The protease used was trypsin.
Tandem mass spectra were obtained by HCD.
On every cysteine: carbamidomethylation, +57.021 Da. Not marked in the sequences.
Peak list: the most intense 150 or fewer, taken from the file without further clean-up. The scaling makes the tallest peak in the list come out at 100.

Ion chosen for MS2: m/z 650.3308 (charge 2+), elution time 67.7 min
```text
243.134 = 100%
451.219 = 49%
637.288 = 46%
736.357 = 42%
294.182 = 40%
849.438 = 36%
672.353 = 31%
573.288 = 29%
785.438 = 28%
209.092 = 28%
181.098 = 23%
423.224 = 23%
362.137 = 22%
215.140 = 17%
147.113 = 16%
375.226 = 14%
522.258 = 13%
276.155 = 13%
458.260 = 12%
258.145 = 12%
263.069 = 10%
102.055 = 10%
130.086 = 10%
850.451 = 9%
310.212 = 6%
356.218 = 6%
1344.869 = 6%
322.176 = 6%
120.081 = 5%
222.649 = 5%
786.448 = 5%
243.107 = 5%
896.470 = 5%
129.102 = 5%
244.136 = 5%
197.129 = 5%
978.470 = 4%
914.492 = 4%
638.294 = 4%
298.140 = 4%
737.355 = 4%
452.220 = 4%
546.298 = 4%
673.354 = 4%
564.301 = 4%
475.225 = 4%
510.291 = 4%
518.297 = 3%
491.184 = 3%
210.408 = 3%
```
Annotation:
mz,ion
147.113,y1
276.155,y2
375.226,y3
522.258,y4
637.288,y5
736.357,y6
849.438,y7
209.092,b2
322.176,b3
451.219,b4
564.301,b5
129.102,y1-H2O
130.086,y1-NH3
258.145,y2-H2O
458.260,y4-CH4SO
573.288,y5-CH4SO
672.353,y6-CH4SO
785.438,y7-CH4SO
546.298,b5-H2O
181.098,a2
294.182,a3
423.224,a4
215.140,int. LE-CO
243.134,int. LE
263.069,int. DM(ox)
356.218,int. LEL
362.137,int. VDM(ox)
475.225,int. LVDM(ox)
491.184,int. DM(ox)VE
102.055,imm. E
244.136,int. LE isotope
452.220,b4 isotope
638.294,y5 isotope
673.354,y6-CH4SO isotope
737.355,y6 isotope
786.448,y7-CH4SO isotope
Likeliest peptide: (pyro)-QPLELVDM(ox)VEK
Certainty: confident, 99%
Theoretical neutral mass: 1298.6428 Da | Precursor error: +3.3 ppm | Intensity explained: 91% | Bond coverage: 9 of 10 | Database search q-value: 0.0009